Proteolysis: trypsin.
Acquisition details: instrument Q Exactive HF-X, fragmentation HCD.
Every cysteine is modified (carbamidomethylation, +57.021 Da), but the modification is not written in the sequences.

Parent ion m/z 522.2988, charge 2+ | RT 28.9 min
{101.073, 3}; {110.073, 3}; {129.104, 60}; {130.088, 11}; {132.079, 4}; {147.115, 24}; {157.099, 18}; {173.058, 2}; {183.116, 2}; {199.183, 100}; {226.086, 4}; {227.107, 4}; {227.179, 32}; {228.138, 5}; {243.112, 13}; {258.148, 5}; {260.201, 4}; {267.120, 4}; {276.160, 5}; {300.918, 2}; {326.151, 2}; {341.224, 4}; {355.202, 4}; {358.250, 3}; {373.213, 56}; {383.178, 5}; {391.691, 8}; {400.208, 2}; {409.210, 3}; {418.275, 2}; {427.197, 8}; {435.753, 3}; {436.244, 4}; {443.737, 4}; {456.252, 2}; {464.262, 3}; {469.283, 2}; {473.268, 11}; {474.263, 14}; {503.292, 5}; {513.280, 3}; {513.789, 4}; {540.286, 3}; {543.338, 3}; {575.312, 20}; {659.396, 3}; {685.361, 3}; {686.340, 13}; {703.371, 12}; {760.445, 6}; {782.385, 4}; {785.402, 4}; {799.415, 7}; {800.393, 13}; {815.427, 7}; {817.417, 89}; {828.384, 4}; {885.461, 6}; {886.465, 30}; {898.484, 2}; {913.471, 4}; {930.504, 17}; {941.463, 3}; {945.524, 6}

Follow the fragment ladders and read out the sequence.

Charge 2+ and m/z 522.2988 put the neutral mass of the precursor at 1042.583 Da.

y series, reading in from the C-terminus, initial value water plus a proton (19.018):
y1 147.115: +128.097 = K
y2 276.160: +129.045 = E
y3 373.213: +97.053 = P
y4 474.263: +101.050 = T
y5 575.312: +101.049 = T
y6 703.371: +128.059 = Q
y7 817.417: +114.046 = N
y8 930.504: +113.087 = L/I
MH+ minus the last y ion: 113.09 = L/I

Start at 1.007 (a proton) and follow the b series from the N-terminus:
b2 227.179: +226.172 = perhaps L/I + L/I
b3 341.224: +114.045 = N
b4 469.283: +128.059 = Q

It matches LLNQTTPEK, which is 1042.566 Da by calculation. The ladders do not distinguish L from I.

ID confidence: high, 99%
Fragment ions:
147.115 → y1 +K
276.160 → y2 +E
373.213 → y3 +P
474.263 → y4 +T
575.312 → y5 +T
703.371 → y6 +Q
817.417 → y7 +N
409.210 → y7++
930.504 → y8 +L
227.179 → b2 +LL
341.224 → b3 +N
469.283 → b4 +Q
129.104 → y1-H2O
130.088 → y1-NH3
258.148 → y2-H2O
355.202 → y3-H2O
456.252 → y4-H2O
685.361 → y6-H2O
686.340 → y6-NH3
800.393 → y7-NH3
400.208 → y7-H2O++
913.471 → y8-NH3
199.183 → a2
513.789 → prec-NH3++
227.107 → PE internal
228.138 → LN internal
243.112 → NQ internal
101.073 → Imm-Q
Probable second peptide in the scan: VGQTHYVIK (2+, m/z 522.80): b2 157.099, y2 260.201, y5 659.396, y6 760.445, b7 785.402, b8 898.484, y8 945.524